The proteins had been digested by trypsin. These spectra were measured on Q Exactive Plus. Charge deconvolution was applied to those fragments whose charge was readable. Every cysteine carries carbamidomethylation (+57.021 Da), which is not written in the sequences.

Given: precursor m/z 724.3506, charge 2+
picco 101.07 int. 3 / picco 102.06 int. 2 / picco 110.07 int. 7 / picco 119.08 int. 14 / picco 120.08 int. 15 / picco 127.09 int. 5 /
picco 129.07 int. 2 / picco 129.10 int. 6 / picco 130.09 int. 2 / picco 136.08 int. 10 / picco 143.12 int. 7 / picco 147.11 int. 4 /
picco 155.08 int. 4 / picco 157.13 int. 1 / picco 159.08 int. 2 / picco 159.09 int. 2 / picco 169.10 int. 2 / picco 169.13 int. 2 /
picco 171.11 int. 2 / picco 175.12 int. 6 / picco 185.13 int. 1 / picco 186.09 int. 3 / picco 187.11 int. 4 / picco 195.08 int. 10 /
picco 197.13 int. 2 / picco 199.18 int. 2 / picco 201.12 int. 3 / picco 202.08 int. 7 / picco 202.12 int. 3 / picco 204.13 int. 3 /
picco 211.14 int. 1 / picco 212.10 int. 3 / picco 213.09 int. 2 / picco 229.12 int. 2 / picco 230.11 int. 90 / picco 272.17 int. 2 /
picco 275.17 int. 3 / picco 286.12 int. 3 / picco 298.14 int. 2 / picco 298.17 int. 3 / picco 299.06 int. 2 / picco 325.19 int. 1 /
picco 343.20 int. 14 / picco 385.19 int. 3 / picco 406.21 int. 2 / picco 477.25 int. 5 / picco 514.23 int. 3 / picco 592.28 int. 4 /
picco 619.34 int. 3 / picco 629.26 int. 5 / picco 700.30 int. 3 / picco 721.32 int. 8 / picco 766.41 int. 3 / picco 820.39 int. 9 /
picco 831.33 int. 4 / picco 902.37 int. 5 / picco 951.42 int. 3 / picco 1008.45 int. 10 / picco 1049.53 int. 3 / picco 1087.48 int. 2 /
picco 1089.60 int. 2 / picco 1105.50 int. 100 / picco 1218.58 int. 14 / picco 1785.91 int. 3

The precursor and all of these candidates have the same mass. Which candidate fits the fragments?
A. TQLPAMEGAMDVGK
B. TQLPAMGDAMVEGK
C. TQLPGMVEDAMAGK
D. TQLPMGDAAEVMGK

C, that is, TQLPGMVEDAMAGK. Series b and y, matched ions: 7 for A, 7 for B, 14 for C and 8 for D.

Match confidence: very strong, 99%
Explained peaks:
* 101.07 = immonium Q
* 102.06 = immonium E
* 127.09 = internal-PG-CO
* 129.07 = internal-AG
* 129.10 = y1-H2O
* 130.09 = y1-NH3
* 147.11 = y1
* 155.08 = internal-PG
* 187.11 = y2-NH3
* 201.12 = internal-VE-CO
* 202.12 = a2
* 204.13 = y2
* 211.14 = internal-LP
* 212.10 = b2-H2O
* 213.09 = b2-NH3
* 229.12 = internal-VE
* 230.11 = b2
* 275.17 = y3
* 286.12 = internal-PGM
* 325.19 = b3-H2O
* 343.20 = b3
* 385.19 = internal-PGMV
* 406.21 = y4
* 477.25 = y5
* 514.23 = internal-PGMVE
* 592.28 = y6
* 629.26 = internal-PGMVED
* 721.32 = y7
* 820.39 = y8
* 951.42 = y9
* 1008.45 = y10
* 1105.50 = y11
* 1218.58 = y12